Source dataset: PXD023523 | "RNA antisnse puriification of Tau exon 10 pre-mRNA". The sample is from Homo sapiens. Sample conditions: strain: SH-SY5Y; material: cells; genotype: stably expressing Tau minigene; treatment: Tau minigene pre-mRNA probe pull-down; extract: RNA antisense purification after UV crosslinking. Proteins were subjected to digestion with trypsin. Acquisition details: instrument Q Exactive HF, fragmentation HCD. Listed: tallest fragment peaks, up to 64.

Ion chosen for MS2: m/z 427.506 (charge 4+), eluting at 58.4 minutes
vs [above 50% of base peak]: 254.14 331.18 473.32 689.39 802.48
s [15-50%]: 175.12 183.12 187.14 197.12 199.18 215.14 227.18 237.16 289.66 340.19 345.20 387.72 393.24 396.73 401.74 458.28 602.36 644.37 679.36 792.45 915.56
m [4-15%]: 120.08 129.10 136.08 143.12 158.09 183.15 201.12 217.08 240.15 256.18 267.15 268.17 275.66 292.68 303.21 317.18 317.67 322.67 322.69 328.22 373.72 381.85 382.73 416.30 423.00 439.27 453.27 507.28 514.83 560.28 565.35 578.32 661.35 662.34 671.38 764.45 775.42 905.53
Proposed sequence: RVHNATLILSEGLKR (very strong, 99%)
Formula: C74H131N25O21 | Calculated monoisotopic mass: 1705.9951 Da | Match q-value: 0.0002 | From protein: Glycine dehydrogenase (decarboxylating), mitochondrial (GLDC, P23378) | Location: 410-424 | Protein's organism: Homo sapiens | Precursor neutral mass: 1705.995 Da | Stretches of unproven order: R1-V2
Ions assigned: 120.08 (b2-17^2), 158.09 (y1-17), 175.12 (y1), 187.14 (internal TL-28), 197.12 (b3^2), 199.18 (internal LI-28), 201.12 (internal LS), 215.14 (internal TL), 217.08 (internal SE), 227.18 (internal LI), 237.16 (y4^2), 254.14 (b4^2), 256.18 (b2), 268.17 (y7^3), 289.66 (b5^2), 292.68 (y5-18^2), 303.21 (y2), 328.22 (internal TLI), 331.18 (b6-18^2), 340.19 (b6^2), 345.20 (y6^2), 387.72 (b7-18^2), 393.24 (b3), 396.73 (b7^2), 401.74 (y7^2), 416.30 (y3), 423.00 (prec-18^4), 453.27 (b8^2), 458.28 (y8^2), 473.32 (y4), 507.28 (b4), 514.83 (y9^2), 565.35 (y10^2), 578.32 (b5), 602.36 (y5), 661.35 (b6-18), 662.34 (b6-17), 671.38 (y6-18), 679.36 (b6), 689.39 (y6), 764.45 (a7), 775.42 (b7-17), 792.45 (b7), 802.48 (y7), 905.53 (b8), 915.56 (y8)